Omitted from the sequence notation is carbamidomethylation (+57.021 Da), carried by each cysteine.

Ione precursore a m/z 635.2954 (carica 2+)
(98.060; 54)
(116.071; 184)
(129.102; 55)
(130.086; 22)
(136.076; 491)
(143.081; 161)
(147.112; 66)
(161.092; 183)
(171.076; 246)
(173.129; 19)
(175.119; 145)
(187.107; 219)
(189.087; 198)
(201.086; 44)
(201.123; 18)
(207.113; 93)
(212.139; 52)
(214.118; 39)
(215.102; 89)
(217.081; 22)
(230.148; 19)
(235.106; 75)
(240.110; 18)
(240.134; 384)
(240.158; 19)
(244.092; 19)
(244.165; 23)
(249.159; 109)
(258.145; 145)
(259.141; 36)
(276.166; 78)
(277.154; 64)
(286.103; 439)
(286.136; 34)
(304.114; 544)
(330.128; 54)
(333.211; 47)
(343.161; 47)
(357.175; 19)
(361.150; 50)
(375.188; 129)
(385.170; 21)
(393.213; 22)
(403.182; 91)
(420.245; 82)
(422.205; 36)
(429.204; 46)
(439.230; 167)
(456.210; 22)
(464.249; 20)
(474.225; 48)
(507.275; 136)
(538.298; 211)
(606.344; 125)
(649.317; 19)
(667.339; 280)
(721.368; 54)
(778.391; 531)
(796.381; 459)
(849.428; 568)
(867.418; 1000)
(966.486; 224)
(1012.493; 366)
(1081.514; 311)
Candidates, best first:
1. STDVAEEVYTR, probability 0.90
Elemental formula: C53H84N14O22 | Calculated mass: 1268.5885 Da | Precursor error: -9.6 ppm | Bond coverage: 9 of 10 | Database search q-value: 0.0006 | Precursor neutral mass: 1268.576 Da | Residues whose order the peaks leave open: S1-T2
Ion assignments: 136.076 imm(Y), 161.092 a2, 171.076 b2-18, 175.119 y1, 187.107 DV-28 internal, 189.087 b2, 201.086 AE internal, 215.102 DV internal, 217.081 TD internal, 259.141 y2-17, 276.166 y2, 286.103 b3-18, 304.114 b3, 330.128 AEE internal, 375.188 a4, 385.170 b4-18, 403.182 b4, 422.205 y3-17, 439.230 y3, 456.210 b5-18, 538.298 y4, 667.339 y5, 796.381 y6, 867.418 y7, 966.486 y8, 1081.514 y9

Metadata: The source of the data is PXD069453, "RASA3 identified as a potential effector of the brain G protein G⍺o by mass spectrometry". The sample was sourced from Mus musculus. Sample details: material: whole brain lysate immunoprecipitate; treatment: control IgG IP; extract: gel plug in-gel tryptic digest. Digestion of the proteins employed trypsin. Instrument for these spectra: Q Exactive Plus.